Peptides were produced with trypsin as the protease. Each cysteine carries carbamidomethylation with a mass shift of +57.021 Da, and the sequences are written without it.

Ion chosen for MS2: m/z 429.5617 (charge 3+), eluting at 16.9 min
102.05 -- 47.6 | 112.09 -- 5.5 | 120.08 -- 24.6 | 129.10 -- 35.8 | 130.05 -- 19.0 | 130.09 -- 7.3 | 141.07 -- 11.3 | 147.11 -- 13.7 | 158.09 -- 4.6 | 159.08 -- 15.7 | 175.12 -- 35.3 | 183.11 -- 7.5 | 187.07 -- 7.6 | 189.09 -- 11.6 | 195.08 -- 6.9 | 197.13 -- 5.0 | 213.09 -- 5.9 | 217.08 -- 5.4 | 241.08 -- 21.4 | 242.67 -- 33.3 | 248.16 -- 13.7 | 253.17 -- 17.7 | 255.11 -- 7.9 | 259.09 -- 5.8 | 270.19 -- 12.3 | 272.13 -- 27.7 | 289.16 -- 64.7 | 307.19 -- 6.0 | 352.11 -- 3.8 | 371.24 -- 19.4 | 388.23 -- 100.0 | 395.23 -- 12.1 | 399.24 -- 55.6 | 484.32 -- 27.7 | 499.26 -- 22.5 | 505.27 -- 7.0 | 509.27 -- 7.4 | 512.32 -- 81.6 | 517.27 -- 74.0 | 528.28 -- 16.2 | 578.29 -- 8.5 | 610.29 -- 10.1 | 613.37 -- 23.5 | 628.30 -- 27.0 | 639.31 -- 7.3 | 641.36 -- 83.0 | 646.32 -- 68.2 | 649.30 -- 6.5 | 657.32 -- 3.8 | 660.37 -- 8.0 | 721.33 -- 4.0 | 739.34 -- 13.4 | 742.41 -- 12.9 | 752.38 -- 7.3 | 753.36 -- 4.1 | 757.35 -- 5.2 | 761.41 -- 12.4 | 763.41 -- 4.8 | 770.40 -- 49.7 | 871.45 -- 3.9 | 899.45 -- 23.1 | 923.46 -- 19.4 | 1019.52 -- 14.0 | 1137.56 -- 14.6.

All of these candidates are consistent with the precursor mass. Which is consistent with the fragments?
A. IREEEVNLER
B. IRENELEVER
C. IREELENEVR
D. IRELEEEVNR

D, that is, IRELEEEVNR. Count the b and y ions that match: 5 for A, 3 for B, 8 for C and 11 for D.

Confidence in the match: 0.99
Interpreted peaks: 112.09 is immonium R-NH3, 158.09 is y1-NH3, 175.12 is y1, 241.08 is int(EE-H2O), 253.17 is b2-NH3, 259.09 is int(EE), 270.19 is b2, 272.13 is y2-NH3, 289.16 is y2, 371.24 is a3, 388.23 is y3, 399.24 is b3, 484.32 is a4, 499.26 is y4-H2O, 512.32 is b4, 517.27 is y4, 528.28 is int(RELE), 578.29 is y9-H2O++, 613.37 is a5, 628.30 is y5-H2O, 641.36 is b5, 646.32 is y5, 742.41 is a6, 757.35 is y6-H2O, 770.40 is b6, 871.45 is a7, 899.45 is b7